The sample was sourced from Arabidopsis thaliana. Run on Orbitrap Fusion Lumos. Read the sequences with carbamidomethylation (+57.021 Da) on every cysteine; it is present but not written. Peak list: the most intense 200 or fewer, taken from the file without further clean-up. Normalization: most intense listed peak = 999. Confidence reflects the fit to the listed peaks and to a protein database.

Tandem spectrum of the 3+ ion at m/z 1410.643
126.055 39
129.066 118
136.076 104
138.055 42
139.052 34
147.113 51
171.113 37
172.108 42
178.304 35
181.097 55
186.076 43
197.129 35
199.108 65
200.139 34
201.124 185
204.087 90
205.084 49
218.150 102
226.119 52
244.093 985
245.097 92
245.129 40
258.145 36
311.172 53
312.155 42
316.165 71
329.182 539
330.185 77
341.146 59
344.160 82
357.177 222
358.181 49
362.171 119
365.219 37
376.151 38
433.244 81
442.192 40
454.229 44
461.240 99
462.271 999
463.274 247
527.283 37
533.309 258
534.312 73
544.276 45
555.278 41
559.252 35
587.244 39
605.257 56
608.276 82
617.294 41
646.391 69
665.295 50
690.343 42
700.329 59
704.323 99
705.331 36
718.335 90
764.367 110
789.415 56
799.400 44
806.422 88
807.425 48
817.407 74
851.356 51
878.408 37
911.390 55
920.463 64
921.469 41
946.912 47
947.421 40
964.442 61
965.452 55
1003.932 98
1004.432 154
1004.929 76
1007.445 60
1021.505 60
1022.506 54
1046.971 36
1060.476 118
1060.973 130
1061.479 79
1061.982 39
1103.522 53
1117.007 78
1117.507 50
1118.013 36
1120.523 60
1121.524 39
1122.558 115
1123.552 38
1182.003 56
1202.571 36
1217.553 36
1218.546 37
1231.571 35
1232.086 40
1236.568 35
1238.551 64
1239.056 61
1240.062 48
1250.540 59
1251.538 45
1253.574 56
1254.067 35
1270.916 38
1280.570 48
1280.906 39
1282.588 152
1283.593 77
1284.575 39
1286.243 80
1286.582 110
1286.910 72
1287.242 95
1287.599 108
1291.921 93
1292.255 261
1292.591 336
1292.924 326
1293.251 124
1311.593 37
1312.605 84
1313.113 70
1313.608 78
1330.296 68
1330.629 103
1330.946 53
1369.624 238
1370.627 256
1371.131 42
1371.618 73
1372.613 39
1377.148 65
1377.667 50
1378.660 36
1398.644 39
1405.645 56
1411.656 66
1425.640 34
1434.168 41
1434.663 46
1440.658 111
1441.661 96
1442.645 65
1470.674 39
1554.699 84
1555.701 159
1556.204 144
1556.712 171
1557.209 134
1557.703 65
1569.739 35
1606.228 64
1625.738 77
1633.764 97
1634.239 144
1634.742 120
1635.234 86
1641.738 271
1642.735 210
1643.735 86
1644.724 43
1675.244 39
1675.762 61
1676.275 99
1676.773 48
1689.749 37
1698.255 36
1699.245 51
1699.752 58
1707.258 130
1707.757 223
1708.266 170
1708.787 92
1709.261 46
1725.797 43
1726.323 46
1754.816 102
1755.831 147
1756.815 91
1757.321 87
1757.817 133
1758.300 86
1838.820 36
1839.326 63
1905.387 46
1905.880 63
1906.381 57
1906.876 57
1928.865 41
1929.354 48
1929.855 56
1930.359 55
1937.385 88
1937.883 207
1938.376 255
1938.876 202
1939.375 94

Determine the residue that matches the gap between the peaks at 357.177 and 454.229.
Observed difference: 97.052. Matching residue: proline (P). Residue mass: 97.053.

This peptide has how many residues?
Residue count: 39.

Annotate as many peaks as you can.
mz,ion
129.066,b2
136.076,immonium Y
147.113,y1
171.113,int(VA)
181.097,int(PT-H2O)
199.108,int(PT)
200.139,y2-H2O
201.124,y2-NH3
218.150,y2
244.093,b3
245.097,b3 iso1
245.129,int(PF)
316.165,int(APF)
329.182,a4
330.185,a4 iso1
344.160,int(PTY-H2O)
357.177,b4
358.181,b4 iso1
362.171,int(PTY)
365.219,y3
454.229,b5
461.240,int(PTYV)
462.271,y4
463.274,y4 iso1
527.283,a6
533.309,y5
534.312,y5 iso1
555.278,b6
608.276,int(PTYVM[Oxidation])
646.391,y6
665.295,int(PTYVM[Oxidation]G)
690.343,a7
700.329,b7-H2O
718.335,b7
789.415,a8
799.400,b8-H2O
806.422,y7
807.425,y7 iso1
817.407,b8
920.463,y8
921.469,y8 iso1
964.442,b9
965.452,b9 iso1
1120.523,b11
1121.524,b11 iso1
1122.558,y10
1123.552,y10 iso1
1182.003,b22++
1202.571,y22++
1217.553,b12-NH3
1218.546,b12-NH3 iso1
1238.551,b23++
1239.056,b23++ iso1
1282.588,y11
1283.593,y11 iso1
1284.575,y11 iso2
1312.605,y24++
1313.113,y24++ iso1
1313.608,y24++ iso2
1369.624,y12
1370.627,y12 iso1
1371.618,y12 iso2
1372.613,y12 iso3
1425.640,y26-NH3++
1434.168,y26++
1434.663,y26++ iso1
1440.658,y13
1441.661,y13 iso1
1442.645,y13 iso2
1554.699,y14
1555.701,y28++
1556.204,y28++ iso1
1556.712,y28++ iso2
1557.209,y28++ iso3
1633.764,y30++
1641.738,y15
1642.735,y15 iso1
1643.735,y15 iso2
1644.724,y15 iso3
1675.244,y31-CH4SO++
1675.762,y31-CH4SO++ iso1
1676.275,y31-CH4SO++ iso2
1676.773,y31-CH4SO++ iso3
1698.255,y31-H2O++
1707.258,y31++
1707.757,y31++ iso1
1708.266,y31++ iso2
1708.787,y31++ iso3
1754.816,y16
1755.831,y16 iso1
1756.815,y16 iso2
1757.817,y16 iso3
1905.387,y35-CH4SO++
1905.880,y35-CH4SO++ iso1
1906.381,y35-CH4SO++ iso2
1906.876,y35-CH4SO++ iso3
1928.865,y35-NH3++
1929.354,y35-NH3++ iso1
1929.855,y35-NH3++ iso2
1930.359,y35-NH3++ iso3
1937.385,y35++
1937.883,y35++ iso1
1938.376,y35++ iso2
1938.876,y35++ iso3

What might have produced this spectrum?
- GADIPTYVM[Oxidation]GVNEQDYGHDVANIISNASCTTNCLAPFAK (very strong)

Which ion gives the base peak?
It is y4 at m/z 462.271: the last 4 residues (PFAK), charge 1+.

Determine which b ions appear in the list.
b2, b3, b4, b5, b6, b7, b8, b9, b11, b22 and b23.